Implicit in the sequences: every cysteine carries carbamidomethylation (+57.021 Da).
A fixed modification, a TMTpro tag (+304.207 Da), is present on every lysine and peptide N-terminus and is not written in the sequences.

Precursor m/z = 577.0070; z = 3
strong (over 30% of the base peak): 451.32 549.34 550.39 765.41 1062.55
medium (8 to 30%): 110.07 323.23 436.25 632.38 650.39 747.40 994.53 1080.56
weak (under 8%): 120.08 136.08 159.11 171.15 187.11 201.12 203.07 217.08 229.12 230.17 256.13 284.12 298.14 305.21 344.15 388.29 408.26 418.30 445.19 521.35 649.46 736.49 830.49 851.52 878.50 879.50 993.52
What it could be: {"MITDLDSVVK": "99%"}
Mods: only the fixed ones
Precursor mass error: +0.2 ppm
Share of listed intensity explained: 88%
Bonds covered: 9 of 9
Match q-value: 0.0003
Source protein: MICOS complex subunit MIC60 (IMMT, A0A9F2RAL8)
What each peak is:
y1	451.32
y2	550.39
y3	649.46
y4	736.49
y5	851.52
b1	436.25
b2	549.34
b3	650.39
b4	765.41
b5	878.50
b6	993.52
b7	1080.56
b3-H2O	632.38
b4-H2O	747.40
b7-H2O	1062.55
a1	408.26
a2	521.35
internal SV-CO	159.11
internal SV	187.11
internal DL-CO	201.12
internal DS	203.07
internal TD	217.08
internal DL	229.12
internal DLD	344.15
internal TDLD	445.19
cleaved tag	305.21

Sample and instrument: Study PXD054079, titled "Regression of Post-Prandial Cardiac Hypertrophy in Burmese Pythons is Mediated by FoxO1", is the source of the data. The sample analysed here came from Python bivittatus. Recorded for this sample: material: heart ventricle tissue; mixed: pooled feeding timepoints (TMT multiplex). The proteins were cleaved with trypsin. Measured on Q Exactive HF-X. Peaks come from MaxQuant's processed lists, in which most multiply charged fragments are given as 1+.